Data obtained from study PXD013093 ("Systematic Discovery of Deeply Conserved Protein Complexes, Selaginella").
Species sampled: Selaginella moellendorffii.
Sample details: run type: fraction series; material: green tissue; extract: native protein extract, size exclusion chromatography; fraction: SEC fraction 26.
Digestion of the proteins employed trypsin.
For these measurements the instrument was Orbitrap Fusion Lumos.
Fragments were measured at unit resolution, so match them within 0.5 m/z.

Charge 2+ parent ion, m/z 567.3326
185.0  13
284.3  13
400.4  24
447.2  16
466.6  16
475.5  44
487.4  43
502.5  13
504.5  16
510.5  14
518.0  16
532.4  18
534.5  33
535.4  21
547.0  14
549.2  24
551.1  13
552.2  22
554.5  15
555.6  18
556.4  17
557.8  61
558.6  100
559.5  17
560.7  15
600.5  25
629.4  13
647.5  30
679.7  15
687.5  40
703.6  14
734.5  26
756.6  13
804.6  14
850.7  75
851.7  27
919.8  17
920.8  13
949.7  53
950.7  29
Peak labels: {"y_4": 400.4, "y_5": 487.4, "y_6": 600.5, "y_7": 687.5, "y_8": 850.7, "y_9": 949.7, "y_9^2+": 475.5, "b_3": 284.3, "b_4": 447.2, "b_5": 534.5, "b_6": 647.5, "b_7": 734.5, "b_6-18": 629.4, "parent-18^2+": 558.6, "y_8 M+1": 851.7, "y_9 M+1": 950.7}
Ranking:
  AIVYSLSPGVK (prob. 0.99)
Theoretical neutral mass: 1132.6492 Da; Intensity explained: 58%; Species: Selaginella moellendorffii; Neutral mass: 1132.651 Da; Residues whose order the peaks leave open: A1-I2, P8-K11